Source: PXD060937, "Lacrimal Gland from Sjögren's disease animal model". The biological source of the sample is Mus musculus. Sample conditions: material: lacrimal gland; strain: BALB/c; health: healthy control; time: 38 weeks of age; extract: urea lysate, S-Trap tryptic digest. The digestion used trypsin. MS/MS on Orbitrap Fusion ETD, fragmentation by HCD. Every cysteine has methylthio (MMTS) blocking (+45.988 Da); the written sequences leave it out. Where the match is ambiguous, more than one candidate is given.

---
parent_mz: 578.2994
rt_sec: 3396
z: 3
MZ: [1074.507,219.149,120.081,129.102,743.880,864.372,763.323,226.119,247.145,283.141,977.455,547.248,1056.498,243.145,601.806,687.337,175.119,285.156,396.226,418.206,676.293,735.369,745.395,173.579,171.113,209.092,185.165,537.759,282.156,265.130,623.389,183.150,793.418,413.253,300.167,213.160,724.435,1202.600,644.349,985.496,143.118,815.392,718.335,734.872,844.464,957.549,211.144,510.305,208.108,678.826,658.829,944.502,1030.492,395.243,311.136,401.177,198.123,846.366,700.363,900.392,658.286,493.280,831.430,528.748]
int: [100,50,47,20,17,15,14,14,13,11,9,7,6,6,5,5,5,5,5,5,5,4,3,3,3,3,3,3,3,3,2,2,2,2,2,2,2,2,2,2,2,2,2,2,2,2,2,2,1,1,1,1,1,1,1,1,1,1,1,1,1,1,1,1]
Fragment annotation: 120.081 (imm(F)), 143.118 (LG-28 internal), 171.113 (LG internal), 175.119 (y1), 183.150 (PL-28 internal), 185.165 (VL-28 internal), 211.144 (PL internal), 213.160 (VL internal), 219.149 (a2), 243.145 (NK internal), 247.145 (b2), 285.156 (LGN internal), 300.167 (GNK internal), 401.177 (y3-17), 413.253 (LGNK internal), 418.206 (y3), 528.748 (y9-18^2), 537.759 (y9^2), 547.248 (y4), 601.806 (y10^2), 658.286 (y5-18), 658.829 (y11^2), 676.293 (y5), 678.826 (y12-17^2), 687.337 (y12^2), 734.872 (y13-18^2), 735.369 (y13-17^2), 743.880 (y13^2), 763.323 (y6), 793.418 (y14^2), 846.366 (y7-18), 864.372 (y7), 977.455 (y8), 1056.498 (y9-18), 1074.507 (y9), 1202.600 (y10)
Suggested sequence: FVLGNKPLTSEENER
Confidence: 99%
Chemical formula: C75H121N21O26
Monoisotopic mass: 1731.8792 Da
Intensity explained: 79%
Protein match: Predicted gene 5938 (Gm5938, A2AEN9)
Taxon: Mus musculus
Specificity: one end was not made by the enzyme
Residues the ladder does not order: N13-E14